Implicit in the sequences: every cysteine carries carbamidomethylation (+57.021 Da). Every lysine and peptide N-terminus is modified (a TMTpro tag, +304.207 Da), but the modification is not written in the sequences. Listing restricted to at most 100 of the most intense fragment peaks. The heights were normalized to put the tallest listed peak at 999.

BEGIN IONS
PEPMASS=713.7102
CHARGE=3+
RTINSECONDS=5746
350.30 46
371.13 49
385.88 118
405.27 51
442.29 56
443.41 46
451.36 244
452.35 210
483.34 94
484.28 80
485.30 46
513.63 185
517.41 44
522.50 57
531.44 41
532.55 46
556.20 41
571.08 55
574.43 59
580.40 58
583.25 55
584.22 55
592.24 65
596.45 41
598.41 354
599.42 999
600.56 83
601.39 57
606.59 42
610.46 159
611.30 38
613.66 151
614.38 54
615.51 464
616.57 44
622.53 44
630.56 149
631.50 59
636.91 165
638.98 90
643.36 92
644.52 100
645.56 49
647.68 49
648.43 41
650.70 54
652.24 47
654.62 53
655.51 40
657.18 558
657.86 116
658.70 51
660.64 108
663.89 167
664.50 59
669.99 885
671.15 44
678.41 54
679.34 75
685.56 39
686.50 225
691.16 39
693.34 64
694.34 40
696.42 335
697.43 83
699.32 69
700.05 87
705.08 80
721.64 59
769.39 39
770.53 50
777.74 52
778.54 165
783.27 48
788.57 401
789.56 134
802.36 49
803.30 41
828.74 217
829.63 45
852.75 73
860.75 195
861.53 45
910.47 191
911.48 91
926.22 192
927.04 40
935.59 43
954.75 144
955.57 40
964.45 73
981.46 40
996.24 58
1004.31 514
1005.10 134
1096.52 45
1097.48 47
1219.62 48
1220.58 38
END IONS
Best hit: VIISAPSADAPM[Oxidation]FVMGVN, probability 0.45; alternatively VIISAPSADAPMFVM[Oxidation]GVN, probability 0.40
Source protein: Glyceraldehyde-3-phosphate dehydrogenase (GAPDH, P04406)
Species: Homo sapiens
Precursor neutral mass: 2138.109 Da
Peak labels (best match): 517.41: b2, 615.51: b10²⁺, 630.56: b3, 631.50: b3 13C, 663.89: b11²⁺, 788.57: b5, 789.56: b5 13C, 860.75: b14²⁺, 910.47: y8, 911.48: y8 13C, 926.22: b15²⁺, 954.75: b16²⁺ or b7-H2O, 981.46: y9, 1004.31: b17²⁺, 1096.52: y10

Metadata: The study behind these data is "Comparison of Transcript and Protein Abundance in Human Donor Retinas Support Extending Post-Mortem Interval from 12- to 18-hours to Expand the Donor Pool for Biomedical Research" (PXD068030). The sample was prepared from Homo sapiens. The study tested whether extending the post-mortem interval from 12 to 18 hours changes transcript and protein abundance in human donor retinas. Paired eyes from 7 donors were used: the right eye retina was preserved at 12 hours and the left eye at 18 hours. Proteins were measured by TMTpro 16-plex quantitative proteomics, with all samples in one multiplex split into high-pH fractions. Sample details: material: retina (macular punch inferior to fovea); mixed in multiplex: post-mortem interval 12 h and 18 h, 7 donors; fraction: high pH fraction 30% acetonitrile. The proteins underwent trypsin digestion. How were the spectra acquired? On Orbitrap Eclipse, using CID. MS2 resolution: low (0.5 m/z tolerance).